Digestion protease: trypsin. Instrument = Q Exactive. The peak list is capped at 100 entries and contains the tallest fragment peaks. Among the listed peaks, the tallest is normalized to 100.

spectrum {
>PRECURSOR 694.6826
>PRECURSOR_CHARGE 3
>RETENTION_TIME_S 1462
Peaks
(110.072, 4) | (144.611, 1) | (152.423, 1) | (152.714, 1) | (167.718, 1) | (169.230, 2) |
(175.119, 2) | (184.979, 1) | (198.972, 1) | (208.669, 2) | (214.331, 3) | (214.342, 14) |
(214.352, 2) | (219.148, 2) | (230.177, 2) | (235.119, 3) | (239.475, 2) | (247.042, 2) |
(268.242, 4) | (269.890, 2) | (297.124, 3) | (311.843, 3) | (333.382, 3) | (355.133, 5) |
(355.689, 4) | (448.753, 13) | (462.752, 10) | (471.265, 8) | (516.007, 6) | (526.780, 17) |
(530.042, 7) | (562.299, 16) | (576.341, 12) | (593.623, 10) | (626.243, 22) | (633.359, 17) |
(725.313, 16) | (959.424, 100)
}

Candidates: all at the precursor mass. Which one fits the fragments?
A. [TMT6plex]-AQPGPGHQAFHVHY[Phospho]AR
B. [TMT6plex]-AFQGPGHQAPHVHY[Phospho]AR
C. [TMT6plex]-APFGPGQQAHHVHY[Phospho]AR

The answer is B, [TMT6plex]-AFQGPGHQAPHVHY[Phospho]AR.

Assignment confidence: 90%
Peak assignments: 175.119 -> y1 +R, 626.243 -> y4 +HY[Phospho]A, 725.313 -> y5 +V, 959.424 -> y7 +PH, 576.341 -> b3 +[TMT6plex]-AFQ, 633.359 -> b4 +G, 462.752 -> b7^2+ +PGH, 526.780 -> b8^2+ +Q, 562.299 -> b9^2+ +A, 235.119 -> int PH, 110.072 -> immonium H